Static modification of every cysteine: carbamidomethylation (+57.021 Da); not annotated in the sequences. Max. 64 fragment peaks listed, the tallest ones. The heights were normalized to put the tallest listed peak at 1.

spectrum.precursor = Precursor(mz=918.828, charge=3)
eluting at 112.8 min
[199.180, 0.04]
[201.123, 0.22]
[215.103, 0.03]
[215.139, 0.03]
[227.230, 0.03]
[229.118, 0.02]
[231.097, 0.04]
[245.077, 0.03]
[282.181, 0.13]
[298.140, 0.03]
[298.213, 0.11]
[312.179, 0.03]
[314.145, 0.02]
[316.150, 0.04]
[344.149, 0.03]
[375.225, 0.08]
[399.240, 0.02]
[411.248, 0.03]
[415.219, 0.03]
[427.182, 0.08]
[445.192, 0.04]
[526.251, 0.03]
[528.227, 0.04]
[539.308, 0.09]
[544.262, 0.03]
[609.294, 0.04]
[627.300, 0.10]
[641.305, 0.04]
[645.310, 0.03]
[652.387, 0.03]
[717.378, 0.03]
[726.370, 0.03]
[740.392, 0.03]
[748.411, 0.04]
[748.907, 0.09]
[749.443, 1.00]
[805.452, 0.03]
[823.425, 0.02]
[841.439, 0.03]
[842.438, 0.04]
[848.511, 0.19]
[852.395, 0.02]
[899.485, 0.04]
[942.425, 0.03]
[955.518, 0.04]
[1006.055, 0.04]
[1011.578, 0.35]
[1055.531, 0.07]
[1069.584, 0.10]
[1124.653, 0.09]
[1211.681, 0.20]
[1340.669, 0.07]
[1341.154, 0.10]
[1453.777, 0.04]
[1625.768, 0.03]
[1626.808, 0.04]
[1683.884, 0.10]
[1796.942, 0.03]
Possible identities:
1) VTVDETVTLLTENQSIYVPLGAVHR 0.99
Mods: none; Monoisotopic mass: 2753.4600 Da; Bonds covered: 18 of 24; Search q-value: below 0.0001; Source protein: mannose-1-phosphate guanylyltransferase (Pden_4038, A1B9B0); Organism: Paracoccus denitrificans; Observed mass: 2753.462 Da
Peaks accounted for: y(2) = 312.179 | y(3) = 411.248 | y(5) = 539.308 | y(6) = 652.387 | y(7) = 749.443 | y(7)++ = 375.225 | y(8) = 848.511 | y(9) = 1011.578 | y(10) = 1124.653 | y(11) = 1211.681 | y(13) = 1453.777 | y(15) = 1683.884 | y(15)++ = 842.438 | y(16) = 1796.942 | y(17)++ = 955.518 | y(18)++ = 1006.055 | b(2) = 201.123 | b(4) = 415.219 | b(5) = 544.262 | b(6) = 645.310 | b(3)-H2O = 282.181 | b(5)-H2O = 526.251 | b(6)-H2O = 627.300 | b(7)-H2O = 726.370 | int(VD) = 215.103 | int(TL) = 215.139 | int(ET) = 231.097 | int(DE) = 245.077 | int(TVD-H2O) = 298.140 | int(TVD) = 316.150 | int(TVDE) = 445.192

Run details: The sample under study is from Paracoccus denitrificans PD1222. Experimental condition: strain: PD1222; material: cells; time: mid-exponential phase; extract: SDS lysate, tryptic peptides (SP3). Enzyme used for proteolysis: trypsin. The instrument was Q Exactive.